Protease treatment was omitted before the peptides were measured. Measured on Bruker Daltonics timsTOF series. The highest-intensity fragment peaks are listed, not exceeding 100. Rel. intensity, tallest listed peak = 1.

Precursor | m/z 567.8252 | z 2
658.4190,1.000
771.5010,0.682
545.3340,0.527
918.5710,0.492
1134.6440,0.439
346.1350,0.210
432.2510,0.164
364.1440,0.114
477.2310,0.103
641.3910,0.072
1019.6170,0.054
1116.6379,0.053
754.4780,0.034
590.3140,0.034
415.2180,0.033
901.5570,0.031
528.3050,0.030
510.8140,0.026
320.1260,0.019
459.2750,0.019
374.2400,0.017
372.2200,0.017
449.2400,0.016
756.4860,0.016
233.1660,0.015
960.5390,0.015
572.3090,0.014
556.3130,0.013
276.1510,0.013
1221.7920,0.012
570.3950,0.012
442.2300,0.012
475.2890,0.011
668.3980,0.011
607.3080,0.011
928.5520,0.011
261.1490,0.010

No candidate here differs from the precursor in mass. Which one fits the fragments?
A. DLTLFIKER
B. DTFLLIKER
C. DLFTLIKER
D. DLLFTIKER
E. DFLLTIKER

The answer is B.

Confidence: near certain, 99%
Peaks accounted for: 346.1350: b3-H2O; 364.1440: b3; 374.2400: FLL internal; 432.2510: y3; 449.2400: a4; 475.2890: TFLL internal; 477.2310: b4; 528.3050: y4-NH3; 545.3340: y4; 572.3090: b5-H2O; 590.3140: b5; 641.3910: y5-NH3; 658.4190: y5; 754.4780: y6-NH3; 771.5010: y6; 918.5710: y7; 960.5390: b8; 1019.6170: y8; 1134.6440: precursor